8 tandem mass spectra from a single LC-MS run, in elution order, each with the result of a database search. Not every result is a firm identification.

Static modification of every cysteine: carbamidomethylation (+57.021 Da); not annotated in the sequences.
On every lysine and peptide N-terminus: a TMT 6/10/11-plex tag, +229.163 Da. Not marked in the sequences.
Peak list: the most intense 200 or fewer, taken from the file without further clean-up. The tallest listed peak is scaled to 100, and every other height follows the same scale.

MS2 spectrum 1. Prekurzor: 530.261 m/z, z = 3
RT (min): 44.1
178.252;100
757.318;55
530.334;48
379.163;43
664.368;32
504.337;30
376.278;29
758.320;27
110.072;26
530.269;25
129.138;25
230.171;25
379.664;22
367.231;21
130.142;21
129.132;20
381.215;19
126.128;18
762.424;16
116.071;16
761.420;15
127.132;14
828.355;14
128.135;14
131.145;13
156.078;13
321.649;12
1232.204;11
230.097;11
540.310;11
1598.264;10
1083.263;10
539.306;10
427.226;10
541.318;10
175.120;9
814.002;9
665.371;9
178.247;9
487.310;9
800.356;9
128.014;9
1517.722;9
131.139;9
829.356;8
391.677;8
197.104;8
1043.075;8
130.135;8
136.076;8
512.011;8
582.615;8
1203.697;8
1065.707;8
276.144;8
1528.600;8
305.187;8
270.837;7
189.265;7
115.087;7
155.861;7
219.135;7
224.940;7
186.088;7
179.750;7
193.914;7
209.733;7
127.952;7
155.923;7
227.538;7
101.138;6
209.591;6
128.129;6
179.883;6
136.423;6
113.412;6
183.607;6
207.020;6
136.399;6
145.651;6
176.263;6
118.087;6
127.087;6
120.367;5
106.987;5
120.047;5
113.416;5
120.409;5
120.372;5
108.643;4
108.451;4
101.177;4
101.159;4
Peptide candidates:
1) HCDDAPCQK (0.99)
Calculated mass: 1587.7539 Da | Intensity explained: 46% | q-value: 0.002
Fragment ions: imm(H) 110.072 | reporter ion 126.128 | reporter ion 127.132 | reporter ion 128.129 | reporter ion 128.135 | reporter ion 129.132 | reporter ion 129.138 | reporter ion 130.135 | reporter ion 130.142 | reporter ion 131.139 | reporter ion 131.145 | cleaved tag 230.171 | b3++ 321.649 | b1 367.231 | y1 376.278 | b4++ 379.163 | b4++ M+1 379.664 | y4++ 381.215 | y2-NH3 487.310 | y2 504.337 | y3 664.368 | y3 M+1 665.371 | b4 757.318 | b4 M+1 758.320 | y4 761.420 | a5 800.356 | b5 828.355 | b5 M+1 829.356

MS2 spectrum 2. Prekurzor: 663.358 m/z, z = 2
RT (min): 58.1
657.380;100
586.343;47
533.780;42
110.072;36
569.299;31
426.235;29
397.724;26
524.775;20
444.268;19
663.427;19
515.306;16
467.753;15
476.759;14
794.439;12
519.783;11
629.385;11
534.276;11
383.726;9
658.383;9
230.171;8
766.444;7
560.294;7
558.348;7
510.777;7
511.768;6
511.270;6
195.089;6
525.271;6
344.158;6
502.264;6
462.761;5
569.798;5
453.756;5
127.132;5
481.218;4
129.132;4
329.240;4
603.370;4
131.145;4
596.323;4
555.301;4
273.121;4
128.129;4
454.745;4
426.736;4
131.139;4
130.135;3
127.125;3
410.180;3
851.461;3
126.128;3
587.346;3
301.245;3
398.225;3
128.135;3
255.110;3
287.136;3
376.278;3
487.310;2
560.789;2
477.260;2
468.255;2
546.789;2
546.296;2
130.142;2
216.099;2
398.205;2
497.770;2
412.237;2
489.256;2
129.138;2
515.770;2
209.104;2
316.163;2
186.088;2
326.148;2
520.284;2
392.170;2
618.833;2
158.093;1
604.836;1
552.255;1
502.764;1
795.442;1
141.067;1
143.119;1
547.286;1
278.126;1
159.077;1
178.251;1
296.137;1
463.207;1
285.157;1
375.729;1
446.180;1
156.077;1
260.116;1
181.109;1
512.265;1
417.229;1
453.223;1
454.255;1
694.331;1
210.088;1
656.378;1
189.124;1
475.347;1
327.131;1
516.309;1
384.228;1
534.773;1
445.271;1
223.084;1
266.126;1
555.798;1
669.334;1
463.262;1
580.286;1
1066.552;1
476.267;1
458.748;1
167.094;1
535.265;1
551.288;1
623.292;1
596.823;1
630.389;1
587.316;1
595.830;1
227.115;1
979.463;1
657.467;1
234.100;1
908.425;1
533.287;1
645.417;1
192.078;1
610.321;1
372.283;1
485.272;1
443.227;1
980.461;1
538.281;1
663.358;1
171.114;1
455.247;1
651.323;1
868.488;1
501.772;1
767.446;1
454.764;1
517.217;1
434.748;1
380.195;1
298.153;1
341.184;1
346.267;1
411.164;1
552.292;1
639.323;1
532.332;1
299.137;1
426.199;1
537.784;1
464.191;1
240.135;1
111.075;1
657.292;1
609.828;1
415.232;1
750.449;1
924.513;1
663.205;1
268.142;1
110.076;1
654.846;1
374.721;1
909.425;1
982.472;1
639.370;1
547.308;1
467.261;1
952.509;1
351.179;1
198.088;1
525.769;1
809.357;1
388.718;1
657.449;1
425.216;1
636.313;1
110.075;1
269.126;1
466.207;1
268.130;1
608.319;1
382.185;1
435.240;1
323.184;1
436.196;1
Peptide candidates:
1) VDAAAHGTNAVA (0.99)
Calculated mass: 1324.6938 Da | Intensity explained: 74% | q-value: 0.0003
Fragment ions: imm(H) 110.072 | imm(H) M+1 111.075 | reporter ion 126.128 | reporter ion 127.125 | reporter ion 127.132 | reporter ion 128.129 | reporter ion 128.135 | reporter ion 129.132 | reporter ion 129.138 | reporter ion 130.135 | reporter ion 130.142 | reporter ion 131.139 | reporter ion 131.145 | internal GT-H2O 141.067 | internal NA-CO 158.093 | internal GT 159.077 | internal HG-CO 167.094 | y2-H2O 171.114 | internal AH-CO 181.109 | internal NA 186.088 | y2 189.124 | internal HG 195.089 | internal TN-H2O 198.088 | internal AH 209.104 | internal TN 216.099 | cleaved tag 230.171 | internal GTN-H2O 255.110 | internal AHG 266.126 | internal TNA-H2O 269.126 | internal GTN 273.121 | internal HGT-H2O 278.126 | internal NAV 285.157 | internal TNA 287.136 | internal HGT 296.137 | a1 301.245 | b1 329.240 | internal GTNA 344.158 | internal AAAH 351.179 | b6-H2O++ 388.718 | b6++ 397.724 | b6++ M+1 398.225 | internal HGTN 410.180 | b7-H2O++ 417.229 | b7++ 426.235 | b7++ M+1 426.736 | b2 444.268 | b2 M+1 445.271 | b8-H2O++ 467.753 | b8-H2O++ M+1 468.255 | b8++ 476.759 | b8++ M+1 477.260 | a3 487.310 | b3 515.306 | b3 M+1 516.309 | b9-H2O++ 524.775 | b9++ 533.780 | a4 558.348 | b10-H2O++ 560.294 | b10++ 569.299 | b10++ M+1 569.798 | b4 586.343 | b4 M+1 587.346 | b11-H2O++ 609.828 | b11-NH3++ 610.321 | b11++ 618.833 | a5 629.385 | a5 M+1 630.389 | b5-H2O 639.370 | y7-H2O 651.323 | precursor-NH3++ 654.846 | b5 657.380 | b5 M+1 658.383 | precursor++ 663.358 | y7 669.334 | a6 766.444 | a6 M+1 767.446 | b6 794.439 | b6 M+1 795.442 | b7 851.461 | a8 924.513 | b8 952.509 | y11-H2O 979.463 | y11-H2O M+1 980.461 | b9 1066.552

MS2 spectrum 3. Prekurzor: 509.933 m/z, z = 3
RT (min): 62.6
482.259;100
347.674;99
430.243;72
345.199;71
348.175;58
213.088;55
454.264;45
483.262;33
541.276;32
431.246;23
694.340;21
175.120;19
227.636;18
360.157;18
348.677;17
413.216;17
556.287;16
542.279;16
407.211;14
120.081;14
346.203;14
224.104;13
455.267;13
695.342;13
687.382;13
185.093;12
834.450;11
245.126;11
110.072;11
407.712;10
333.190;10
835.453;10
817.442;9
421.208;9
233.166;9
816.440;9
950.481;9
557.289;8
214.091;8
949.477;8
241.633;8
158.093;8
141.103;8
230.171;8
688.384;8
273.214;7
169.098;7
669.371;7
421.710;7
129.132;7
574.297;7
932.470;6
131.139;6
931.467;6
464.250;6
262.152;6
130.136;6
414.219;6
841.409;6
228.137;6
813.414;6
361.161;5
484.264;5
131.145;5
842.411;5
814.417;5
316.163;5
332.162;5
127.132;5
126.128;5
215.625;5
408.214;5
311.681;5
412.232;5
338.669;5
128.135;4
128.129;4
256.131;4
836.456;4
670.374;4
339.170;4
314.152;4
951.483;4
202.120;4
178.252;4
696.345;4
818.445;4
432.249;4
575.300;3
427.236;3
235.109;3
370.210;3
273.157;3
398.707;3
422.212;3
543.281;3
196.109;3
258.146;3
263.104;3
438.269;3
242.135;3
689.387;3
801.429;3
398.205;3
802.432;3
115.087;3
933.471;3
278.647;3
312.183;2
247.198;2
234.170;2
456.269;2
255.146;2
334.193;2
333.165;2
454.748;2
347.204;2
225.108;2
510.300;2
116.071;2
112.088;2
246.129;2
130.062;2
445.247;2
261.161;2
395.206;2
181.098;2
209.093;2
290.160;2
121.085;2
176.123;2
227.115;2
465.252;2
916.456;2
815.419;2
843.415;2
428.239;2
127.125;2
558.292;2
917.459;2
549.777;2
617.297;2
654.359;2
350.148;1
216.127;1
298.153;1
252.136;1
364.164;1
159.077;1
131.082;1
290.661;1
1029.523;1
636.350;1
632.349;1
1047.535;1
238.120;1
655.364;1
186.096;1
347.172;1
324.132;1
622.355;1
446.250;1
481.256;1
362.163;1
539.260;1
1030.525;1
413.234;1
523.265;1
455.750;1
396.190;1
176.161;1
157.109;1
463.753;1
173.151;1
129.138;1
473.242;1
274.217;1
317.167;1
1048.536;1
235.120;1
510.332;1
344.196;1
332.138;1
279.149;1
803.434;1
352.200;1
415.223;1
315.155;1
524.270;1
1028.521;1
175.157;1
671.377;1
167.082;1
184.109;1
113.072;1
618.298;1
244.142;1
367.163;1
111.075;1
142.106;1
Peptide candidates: unidentified

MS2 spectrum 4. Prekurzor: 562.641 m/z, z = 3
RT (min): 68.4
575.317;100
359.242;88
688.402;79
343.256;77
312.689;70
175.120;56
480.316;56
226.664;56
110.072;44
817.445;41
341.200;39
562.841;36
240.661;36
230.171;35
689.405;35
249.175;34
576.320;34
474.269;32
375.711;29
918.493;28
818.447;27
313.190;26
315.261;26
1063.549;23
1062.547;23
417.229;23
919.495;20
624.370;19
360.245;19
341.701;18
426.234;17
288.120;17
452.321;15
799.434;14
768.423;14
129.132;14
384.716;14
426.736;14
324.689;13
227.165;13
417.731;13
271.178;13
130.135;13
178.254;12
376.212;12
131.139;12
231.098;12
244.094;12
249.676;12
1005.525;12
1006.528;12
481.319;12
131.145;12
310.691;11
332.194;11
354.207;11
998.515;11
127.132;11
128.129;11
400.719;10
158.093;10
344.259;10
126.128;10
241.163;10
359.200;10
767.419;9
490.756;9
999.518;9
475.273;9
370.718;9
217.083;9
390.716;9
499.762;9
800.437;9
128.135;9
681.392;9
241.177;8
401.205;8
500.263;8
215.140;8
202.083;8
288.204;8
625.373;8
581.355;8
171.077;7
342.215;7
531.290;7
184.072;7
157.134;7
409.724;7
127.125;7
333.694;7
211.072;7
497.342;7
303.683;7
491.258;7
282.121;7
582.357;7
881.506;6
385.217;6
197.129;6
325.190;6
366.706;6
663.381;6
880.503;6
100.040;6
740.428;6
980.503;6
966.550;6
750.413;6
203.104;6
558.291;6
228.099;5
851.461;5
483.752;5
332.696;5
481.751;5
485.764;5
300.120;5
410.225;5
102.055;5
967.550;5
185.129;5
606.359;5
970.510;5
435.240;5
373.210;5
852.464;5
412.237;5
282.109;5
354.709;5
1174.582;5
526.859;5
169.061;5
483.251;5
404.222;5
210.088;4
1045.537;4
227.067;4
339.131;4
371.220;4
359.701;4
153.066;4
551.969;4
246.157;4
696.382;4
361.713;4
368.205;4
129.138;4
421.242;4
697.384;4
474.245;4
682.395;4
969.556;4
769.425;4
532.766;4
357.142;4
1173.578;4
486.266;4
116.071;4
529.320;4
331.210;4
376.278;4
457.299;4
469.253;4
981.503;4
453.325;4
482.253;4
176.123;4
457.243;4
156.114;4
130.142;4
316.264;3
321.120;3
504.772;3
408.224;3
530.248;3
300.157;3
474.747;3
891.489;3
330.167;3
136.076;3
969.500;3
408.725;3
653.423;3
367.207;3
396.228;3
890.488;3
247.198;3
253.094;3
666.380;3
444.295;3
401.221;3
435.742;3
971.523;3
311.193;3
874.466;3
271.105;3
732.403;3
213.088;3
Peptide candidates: no confident match

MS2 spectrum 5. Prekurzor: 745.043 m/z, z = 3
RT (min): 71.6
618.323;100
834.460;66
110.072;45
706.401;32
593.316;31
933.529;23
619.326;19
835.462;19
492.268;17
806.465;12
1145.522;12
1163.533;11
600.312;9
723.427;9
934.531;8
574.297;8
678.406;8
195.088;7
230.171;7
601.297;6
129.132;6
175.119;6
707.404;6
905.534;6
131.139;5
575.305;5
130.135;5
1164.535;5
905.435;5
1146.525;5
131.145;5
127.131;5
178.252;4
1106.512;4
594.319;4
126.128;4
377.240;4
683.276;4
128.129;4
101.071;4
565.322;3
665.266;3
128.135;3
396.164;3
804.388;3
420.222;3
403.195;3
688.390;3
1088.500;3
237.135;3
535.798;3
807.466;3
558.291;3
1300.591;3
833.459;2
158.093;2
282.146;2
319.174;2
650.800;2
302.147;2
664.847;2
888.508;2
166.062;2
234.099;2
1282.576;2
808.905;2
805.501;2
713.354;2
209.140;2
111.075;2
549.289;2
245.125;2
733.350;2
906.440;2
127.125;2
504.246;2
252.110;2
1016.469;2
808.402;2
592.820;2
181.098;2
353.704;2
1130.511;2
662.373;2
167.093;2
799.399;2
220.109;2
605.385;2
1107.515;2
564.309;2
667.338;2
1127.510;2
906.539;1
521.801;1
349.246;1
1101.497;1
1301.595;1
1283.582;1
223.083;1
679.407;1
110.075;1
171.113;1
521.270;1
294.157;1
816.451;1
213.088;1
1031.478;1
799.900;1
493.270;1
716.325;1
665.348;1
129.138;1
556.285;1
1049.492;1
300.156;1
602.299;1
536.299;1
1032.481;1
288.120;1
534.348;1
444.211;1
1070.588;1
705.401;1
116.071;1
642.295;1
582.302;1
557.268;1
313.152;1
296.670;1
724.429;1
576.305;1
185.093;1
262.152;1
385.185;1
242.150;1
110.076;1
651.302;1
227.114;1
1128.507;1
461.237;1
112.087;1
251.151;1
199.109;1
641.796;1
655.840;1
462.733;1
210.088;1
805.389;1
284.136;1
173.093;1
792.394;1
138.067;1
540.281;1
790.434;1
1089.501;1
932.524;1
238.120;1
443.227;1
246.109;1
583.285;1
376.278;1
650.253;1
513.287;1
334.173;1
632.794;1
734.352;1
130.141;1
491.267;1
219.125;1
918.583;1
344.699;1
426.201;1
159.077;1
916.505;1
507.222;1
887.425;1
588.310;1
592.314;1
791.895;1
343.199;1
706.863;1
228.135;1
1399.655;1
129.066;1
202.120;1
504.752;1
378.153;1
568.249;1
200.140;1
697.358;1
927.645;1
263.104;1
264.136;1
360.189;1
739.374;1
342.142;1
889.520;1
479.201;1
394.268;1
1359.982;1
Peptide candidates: unassigned

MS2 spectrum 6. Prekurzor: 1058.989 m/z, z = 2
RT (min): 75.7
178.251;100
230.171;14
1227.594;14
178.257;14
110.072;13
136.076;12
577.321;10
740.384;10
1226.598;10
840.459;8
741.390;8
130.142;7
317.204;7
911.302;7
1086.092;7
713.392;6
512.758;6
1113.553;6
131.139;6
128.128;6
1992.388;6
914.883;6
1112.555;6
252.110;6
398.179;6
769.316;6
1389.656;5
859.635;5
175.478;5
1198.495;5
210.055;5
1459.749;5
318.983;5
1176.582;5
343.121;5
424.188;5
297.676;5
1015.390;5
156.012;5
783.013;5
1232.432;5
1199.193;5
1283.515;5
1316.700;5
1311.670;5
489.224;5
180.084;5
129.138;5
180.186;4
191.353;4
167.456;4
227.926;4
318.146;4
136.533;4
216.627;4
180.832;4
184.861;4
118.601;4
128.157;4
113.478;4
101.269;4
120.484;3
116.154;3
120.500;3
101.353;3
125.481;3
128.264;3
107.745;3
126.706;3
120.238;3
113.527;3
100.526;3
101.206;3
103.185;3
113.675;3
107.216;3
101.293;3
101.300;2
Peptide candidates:
1) SPYYVSDANYVACHNQ (0.75)
Fragment ions: imm(H) 110.072 | reporter ion 128.128 | reporter ion 129.138 | reporter ion 130.142 | reporter ion 131.139 | imm(Y) 136.076 | cleaved tag 230.171 | b1 317.204 | y3 398.179 | b3 577.321 | b4 740.384 | b4 M+1 741.390 | b8 1112.555 | b8 M+1 1113.553 | b9 1226.598 | b9 M+1 1227.594 | b10 1389.656

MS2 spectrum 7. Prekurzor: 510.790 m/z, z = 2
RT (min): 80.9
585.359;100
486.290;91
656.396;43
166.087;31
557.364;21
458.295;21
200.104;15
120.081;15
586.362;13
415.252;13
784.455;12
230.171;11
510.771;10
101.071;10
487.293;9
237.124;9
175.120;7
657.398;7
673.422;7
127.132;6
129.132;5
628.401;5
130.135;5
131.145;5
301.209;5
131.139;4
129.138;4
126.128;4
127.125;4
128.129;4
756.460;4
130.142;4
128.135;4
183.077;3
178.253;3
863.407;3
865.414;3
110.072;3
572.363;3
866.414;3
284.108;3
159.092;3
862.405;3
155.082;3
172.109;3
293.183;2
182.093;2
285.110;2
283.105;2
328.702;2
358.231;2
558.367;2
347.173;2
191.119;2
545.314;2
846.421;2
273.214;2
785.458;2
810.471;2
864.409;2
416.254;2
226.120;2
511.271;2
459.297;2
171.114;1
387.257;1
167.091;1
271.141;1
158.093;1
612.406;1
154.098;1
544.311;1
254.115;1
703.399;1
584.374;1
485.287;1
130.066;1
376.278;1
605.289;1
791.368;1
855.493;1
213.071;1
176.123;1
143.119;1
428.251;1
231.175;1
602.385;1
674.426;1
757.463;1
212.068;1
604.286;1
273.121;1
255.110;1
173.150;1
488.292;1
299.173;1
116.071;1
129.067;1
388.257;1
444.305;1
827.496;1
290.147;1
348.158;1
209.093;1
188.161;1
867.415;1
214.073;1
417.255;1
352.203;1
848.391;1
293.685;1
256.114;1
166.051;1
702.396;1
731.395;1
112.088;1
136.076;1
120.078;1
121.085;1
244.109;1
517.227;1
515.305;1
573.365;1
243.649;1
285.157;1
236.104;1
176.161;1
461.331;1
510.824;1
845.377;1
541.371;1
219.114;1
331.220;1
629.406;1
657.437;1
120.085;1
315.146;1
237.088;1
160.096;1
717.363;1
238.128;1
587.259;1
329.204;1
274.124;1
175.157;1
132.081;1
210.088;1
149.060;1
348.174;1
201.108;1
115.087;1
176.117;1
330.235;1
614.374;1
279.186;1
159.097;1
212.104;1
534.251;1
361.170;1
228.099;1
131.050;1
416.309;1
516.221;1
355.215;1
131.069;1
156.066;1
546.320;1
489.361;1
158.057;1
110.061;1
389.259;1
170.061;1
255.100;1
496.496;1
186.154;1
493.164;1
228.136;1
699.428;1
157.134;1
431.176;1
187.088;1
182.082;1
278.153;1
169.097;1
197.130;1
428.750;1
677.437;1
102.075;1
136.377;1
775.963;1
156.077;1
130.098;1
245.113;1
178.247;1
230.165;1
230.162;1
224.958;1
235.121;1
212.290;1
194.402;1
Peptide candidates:
1) AGGAVAQAF (0.99)
Calculated mass: 1019.5603 Da | Intensity explained: 79% | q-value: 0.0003
Fragment ions: imm(Q) 101.071 | imm(Q) M+1 102.075 | imm(F) 120.081 | imm(F) M+1 121.085 | reporter ion 126.128 | reporter ion 127.125 | reporter ion 127.132 | reporter ion 128.129 | reporter ion 128.135 | internal GA 129.067 | reporter ion 129.132 | reporter ion 129.138 | reporter ion 130.135 | reporter ion 130.142 | reporter ion 131.139 | reporter ion 131.145 | internal AV-CO 143.119 | y1 166.087 | y1 M+1 167.091 | internal AV 171.114 | internal AQ-CO 172.109 | internal AQ 200.104 | internal AQ M+1 201.108 | y2-H2O 219.114 | internal GAV 228.136 | cleaved tag 230.171 | cleaved tag M+1 231.175 | y2 237.124 | y2 M+1 238.128 | internal AQA 271.141 | a1 273.214 | internal GGAV 285.157 | internal VAQ 299.173 | b1 301.209 | a2 330.235 | y3-H2O 347.173 | y3-NH3 348.158 | y3-H2O M+1 348.174 | b2 358.231 | a3 387.257 | a3 M+1 388.257 | a3 M+2 389.259 | b3 415.252 | b3 M+1 416.254 | b3 M+2 417.255 | a4 458.295 | a4 M+1 459.297 | b4 486.290 | b4 M+1 487.293 | b4 M+2 488.292 | a5 557.364 | a5 M+1 558.367 | b5 585.359 | b5 M+1 586.362 | a6 628.401 | a6 M+1 629.406 | b6 656.396 | b6 M+1 657.398 | a7 756.460 | a7 M+1 757.463 | b7 784.455 | b7 M+1 785.458 | a8 827.496 | b8 855.493

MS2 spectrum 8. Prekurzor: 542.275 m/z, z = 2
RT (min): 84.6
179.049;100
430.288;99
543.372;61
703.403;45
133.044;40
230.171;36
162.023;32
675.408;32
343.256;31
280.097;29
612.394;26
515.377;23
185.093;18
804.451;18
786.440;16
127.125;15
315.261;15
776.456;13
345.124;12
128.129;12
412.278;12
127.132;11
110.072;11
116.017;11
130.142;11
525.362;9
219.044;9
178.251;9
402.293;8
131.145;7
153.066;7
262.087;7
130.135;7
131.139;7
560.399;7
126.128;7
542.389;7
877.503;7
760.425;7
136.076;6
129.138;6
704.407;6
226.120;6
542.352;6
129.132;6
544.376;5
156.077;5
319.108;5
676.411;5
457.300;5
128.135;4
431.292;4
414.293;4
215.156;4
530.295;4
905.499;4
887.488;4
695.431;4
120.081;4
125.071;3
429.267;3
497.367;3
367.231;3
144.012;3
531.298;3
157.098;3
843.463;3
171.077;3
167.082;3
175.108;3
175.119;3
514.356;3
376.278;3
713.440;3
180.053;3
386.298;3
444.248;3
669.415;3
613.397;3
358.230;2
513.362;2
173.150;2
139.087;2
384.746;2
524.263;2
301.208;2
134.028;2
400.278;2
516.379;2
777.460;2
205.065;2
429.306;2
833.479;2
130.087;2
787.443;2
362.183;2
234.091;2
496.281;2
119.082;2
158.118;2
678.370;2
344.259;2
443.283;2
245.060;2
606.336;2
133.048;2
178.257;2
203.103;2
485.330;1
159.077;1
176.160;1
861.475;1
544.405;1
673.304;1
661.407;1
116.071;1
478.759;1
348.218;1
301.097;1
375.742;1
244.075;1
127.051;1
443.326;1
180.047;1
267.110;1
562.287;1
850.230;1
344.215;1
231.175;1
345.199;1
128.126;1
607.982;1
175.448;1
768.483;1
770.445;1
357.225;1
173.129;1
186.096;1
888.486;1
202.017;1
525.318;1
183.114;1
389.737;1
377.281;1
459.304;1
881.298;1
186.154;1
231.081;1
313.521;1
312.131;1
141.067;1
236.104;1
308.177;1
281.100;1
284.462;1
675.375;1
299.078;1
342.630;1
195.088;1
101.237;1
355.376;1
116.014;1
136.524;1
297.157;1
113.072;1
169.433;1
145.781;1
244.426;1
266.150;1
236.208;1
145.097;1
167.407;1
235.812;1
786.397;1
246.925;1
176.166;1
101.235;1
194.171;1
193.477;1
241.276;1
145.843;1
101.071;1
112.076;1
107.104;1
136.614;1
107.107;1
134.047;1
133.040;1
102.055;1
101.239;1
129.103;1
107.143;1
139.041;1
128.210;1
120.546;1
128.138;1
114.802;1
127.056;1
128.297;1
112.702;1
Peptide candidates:
1) LSLCTTC (0.90)
Calculated mass: 1082.5303 Da | Intensity explained: 61% | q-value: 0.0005
Fragment ions: reporter ion 126.128 | reporter ion 127.125 | reporter ion 127.132 | reporter ion 128.126 | reporter ion 128.129 | reporter ion 128.135 | reporter ion 128.138 | reporter ion 129.132 | reporter ion 129.138 | reporter ion 130.135 | reporter ion 130.142 | reporter ion 131.139 | reporter ion 131.145 | imm(C(cam)) 133.044 | imm(C(cam)) M+1 134.047 | internal TT-CO 175.108 | y1 179.049 | y1 M+1 180.053 | internal TT-H2O 185.093 | internal TT-H2O M+1 186.096 | internal TT 203.103 | cleaved tag 230.171 | cleaved tag M+1 231.175 | y2-H2O 262.087 | y2 280.097 | y2 M+1 281.100 | a1 315.261 | b1 343.256 | b1 M+1 344.259 | a2 402.293 | b2-H2O 412.278 | b2 430.288 | b2 M+1 431.292 | a3 515.377 | a3 M+1 516.379 | b3-H2O 525.362 | a4 675.408 | a4 M+1 676.411 | b4 703.403 | b4 M+1 704.407 | a5 776.456 | a5 M+1 777.460 | b5-H2O 786.440 | b5-H2O M+1 787.443 | b5 804.451 | a6 877.503 | b6-H2O 887.488 | b6-H2O M+1 888.486 | b6 905.499

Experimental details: Source organism: Desulfitobacterium hafniense DCB-2. Recorded for this sample: strain: DCB-2; material: cells; extract: OFF-Gel peptide fraction; fraction: 04. Digested with trypsin. Fragmentation was carried out by HCD, with Orbitrap Fusion Lumos as the instrument.